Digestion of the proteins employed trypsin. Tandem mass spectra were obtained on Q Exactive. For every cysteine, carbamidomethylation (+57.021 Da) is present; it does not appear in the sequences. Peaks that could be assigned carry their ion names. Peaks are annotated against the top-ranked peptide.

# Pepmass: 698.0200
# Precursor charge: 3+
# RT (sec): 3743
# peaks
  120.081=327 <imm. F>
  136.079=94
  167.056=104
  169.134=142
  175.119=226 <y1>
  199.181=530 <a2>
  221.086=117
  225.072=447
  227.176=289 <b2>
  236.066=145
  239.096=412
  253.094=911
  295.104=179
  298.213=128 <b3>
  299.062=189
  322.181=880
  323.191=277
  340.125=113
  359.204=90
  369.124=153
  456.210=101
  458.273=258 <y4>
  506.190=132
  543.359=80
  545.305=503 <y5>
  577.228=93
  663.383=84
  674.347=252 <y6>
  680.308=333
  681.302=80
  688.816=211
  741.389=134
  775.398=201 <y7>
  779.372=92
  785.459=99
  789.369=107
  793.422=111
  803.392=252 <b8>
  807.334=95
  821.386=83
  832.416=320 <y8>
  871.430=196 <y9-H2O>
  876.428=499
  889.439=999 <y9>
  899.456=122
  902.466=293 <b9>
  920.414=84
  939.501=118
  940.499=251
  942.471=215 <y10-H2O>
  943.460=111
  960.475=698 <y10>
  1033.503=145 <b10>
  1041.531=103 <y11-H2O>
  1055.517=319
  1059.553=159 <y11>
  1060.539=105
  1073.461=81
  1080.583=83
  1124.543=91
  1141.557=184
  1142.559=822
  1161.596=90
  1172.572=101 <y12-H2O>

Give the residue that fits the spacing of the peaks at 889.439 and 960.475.
For a gap of 71.036, the match is alanine (A), with residue mass 71.037.

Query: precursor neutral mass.
(m/z − 1.00728) × 3 = 2091.038 Da.

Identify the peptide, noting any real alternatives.
LIAFGDADVMVAGGTESPVSR - 99%